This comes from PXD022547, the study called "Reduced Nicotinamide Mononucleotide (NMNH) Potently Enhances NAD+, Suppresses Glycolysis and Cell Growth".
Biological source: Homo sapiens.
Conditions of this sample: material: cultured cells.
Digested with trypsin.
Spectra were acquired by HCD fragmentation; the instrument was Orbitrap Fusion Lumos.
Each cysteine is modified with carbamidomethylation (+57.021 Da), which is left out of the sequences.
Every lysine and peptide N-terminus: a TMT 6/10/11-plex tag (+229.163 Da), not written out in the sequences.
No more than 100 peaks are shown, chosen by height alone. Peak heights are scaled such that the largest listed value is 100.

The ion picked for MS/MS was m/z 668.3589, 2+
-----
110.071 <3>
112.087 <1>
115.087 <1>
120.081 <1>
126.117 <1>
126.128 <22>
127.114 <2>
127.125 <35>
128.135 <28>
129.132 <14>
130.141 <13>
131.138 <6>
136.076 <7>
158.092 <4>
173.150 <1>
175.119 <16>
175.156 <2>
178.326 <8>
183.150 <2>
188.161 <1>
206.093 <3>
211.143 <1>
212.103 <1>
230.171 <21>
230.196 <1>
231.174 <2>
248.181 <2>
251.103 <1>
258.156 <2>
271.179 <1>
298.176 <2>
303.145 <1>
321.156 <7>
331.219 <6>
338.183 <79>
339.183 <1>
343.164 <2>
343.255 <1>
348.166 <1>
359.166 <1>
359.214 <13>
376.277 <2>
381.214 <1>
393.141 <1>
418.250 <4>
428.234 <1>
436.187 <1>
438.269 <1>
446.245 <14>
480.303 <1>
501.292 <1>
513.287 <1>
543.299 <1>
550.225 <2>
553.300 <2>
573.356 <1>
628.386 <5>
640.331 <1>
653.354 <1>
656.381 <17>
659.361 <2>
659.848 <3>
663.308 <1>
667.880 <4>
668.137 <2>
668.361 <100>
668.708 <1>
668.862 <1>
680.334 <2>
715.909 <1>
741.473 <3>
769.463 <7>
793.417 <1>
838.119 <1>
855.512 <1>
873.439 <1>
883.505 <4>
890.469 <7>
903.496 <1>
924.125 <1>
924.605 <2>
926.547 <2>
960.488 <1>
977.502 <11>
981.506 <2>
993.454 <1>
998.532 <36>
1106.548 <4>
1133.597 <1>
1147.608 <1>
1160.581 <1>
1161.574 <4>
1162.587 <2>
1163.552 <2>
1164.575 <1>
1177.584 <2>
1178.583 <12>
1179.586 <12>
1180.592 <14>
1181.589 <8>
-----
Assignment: ESPLLNDYR, very high, 99%
Chemical formula: C56[13C]4H95N14[15N]O19
Calculated monoisotopic mass: 1334.7033 Da
Precursor error: -0.1 ppm
Bonds covered: 8 of 8
Order taken from the database: none
What each peak is: immonium R-17 (112.09), reporter (126.12), reporter (126.13), reporter (127.13), reporter (128.14), reporter (129.13), reporter (130.14), reporter (131.14), immonium Y (136.08), y1-17 (158.09), y1 (175.12), PL-28 internal (183.15), PL internal (211.14), intact tag (230.17), intact tag+i (231.17), SPL internal (298.18), y2-17 (321.16), a1 (331.22), y2 (338.18), y2+i (339.18), b1 (359.21), NDY internal (393.14), a2 (418.25), b2-18 (428.23), y3-17 (436.19), PLLN internal (438.27), b2 (446.25), b3 (543.30), y4-17 (550.23), PLLND internal (553.30), a4 (628.39), b4 (656.38), parent-17(2+) (659.85), y5-17 (663.31), parent(2+) (668.36), parent(2+)+i (668.86), y5 (680.33), a5 (741.47), b5 (769.46), y6 (793.42), a6 (855.51), y7-17 (873.44), b6 (883.51), y7 (890.47), y8 (977.50), b7-17 (981.51), b7 (998.53)